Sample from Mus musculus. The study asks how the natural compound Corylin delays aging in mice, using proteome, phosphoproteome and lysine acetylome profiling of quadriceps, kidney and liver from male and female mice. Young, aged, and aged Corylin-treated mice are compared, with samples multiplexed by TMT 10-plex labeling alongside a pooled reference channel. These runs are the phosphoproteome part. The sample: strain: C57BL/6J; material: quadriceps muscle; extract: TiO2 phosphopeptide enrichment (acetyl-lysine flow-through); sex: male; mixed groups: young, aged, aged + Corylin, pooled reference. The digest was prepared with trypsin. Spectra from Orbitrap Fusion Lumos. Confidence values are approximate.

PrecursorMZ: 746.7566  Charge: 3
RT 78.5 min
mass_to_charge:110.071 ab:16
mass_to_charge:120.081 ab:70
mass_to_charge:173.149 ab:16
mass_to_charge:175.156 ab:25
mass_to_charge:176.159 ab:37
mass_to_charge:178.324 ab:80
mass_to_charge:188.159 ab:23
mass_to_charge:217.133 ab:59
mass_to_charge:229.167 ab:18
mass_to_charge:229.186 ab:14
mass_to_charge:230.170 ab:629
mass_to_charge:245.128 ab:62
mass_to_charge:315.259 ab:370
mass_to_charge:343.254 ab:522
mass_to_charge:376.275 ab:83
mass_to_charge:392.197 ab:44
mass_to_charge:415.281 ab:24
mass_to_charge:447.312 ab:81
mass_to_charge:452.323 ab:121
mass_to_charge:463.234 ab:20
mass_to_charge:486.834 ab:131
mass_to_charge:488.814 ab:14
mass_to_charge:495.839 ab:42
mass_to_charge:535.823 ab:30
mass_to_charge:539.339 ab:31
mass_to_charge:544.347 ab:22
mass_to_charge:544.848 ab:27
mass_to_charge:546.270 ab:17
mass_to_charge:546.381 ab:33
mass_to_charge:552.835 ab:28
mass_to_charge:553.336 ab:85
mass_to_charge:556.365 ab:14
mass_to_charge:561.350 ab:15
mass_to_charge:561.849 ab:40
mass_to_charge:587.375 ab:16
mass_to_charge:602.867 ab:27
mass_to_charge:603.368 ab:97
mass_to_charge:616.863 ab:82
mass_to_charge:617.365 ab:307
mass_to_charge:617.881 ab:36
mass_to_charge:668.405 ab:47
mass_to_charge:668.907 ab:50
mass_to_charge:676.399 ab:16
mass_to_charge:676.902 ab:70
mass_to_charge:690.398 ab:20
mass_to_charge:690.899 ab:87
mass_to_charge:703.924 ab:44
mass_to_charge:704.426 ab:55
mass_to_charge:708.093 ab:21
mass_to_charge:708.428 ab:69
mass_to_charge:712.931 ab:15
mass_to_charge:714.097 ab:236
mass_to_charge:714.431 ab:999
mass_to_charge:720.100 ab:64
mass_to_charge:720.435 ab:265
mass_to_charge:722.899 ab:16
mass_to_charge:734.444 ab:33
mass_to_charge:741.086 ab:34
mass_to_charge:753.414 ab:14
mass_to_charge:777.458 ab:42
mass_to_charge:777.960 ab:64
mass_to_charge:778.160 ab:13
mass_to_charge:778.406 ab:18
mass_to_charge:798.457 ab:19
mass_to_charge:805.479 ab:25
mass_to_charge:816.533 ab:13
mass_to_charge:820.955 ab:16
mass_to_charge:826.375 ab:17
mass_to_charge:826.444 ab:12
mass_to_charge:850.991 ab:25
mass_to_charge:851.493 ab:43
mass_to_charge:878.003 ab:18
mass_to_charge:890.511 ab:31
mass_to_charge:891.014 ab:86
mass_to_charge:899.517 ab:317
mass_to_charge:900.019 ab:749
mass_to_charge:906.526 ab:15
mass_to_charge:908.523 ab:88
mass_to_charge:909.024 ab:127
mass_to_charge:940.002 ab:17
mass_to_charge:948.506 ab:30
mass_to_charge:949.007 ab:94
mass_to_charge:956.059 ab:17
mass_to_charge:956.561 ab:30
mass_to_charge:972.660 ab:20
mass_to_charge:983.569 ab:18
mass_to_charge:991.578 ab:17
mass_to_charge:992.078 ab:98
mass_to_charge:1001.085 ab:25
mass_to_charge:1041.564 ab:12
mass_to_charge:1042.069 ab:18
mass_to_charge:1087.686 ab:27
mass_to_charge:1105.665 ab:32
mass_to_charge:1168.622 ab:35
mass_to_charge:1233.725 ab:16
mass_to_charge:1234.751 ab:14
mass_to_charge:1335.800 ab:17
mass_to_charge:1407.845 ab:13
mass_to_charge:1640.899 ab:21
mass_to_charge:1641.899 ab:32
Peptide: [TMT6plex]-IPFFATFDS[Phospho]K[TMT6plex]VAK[TMT6plex], probability 99%
Error: +0.4 ppm | Explained intensity: 44% | Neutral mass: 2237.248 Da | Peptide ends: one end was not made by the enzyme | Order not fixed by the main ion series: P2-F3, F7-D8
Peak labels: 120.081 is Imm-F, 230.170 is tag ion, 315.259 is a1, 343.254 is b1, 376.275 is y1, 392.197 is int. PFF, 447.312 is y2, 452.323 is y4++, 463.234 is int. PFFA, 486.834 is y5-H3PO4++, 535.823 is y5++, 544.347 is y6-H3PO4++, 544.848 is y6-H3PO4++ isotope, 546.381 is y3, 587.375 is b3, 617.881 is y7-H3PO4++, 668.405 is y8-H3PO4++, 668.907 is y8-H3PO4++ isotope, 703.924 is y9-H3PO4++, 704.426 is y9-H3PO4++ isotope, 714.097 is precursor-H3PO4+++, 734.444 is b4, 741.086 is precursor-NH3+++, 777.458 is y10-H3PO4++, 777.960 is y10-H3PO4++ isotope, 805.479 is b5, 826.444 is y10++, 850.991 is y11-H3PO4++, 851.493 is y11-H3PO4++ isotope, 899.517 is y12-H3PO4++, 906.526 is b6, 940.002 is y12-NH3++, 948.506 is y12++, 972.660 is y5-H3PO4, 1087.686 is y6-H3PO4, 1168.622 is b8, 1234.751 is y7-H3PO4, 1335.800 is y8-H3PO4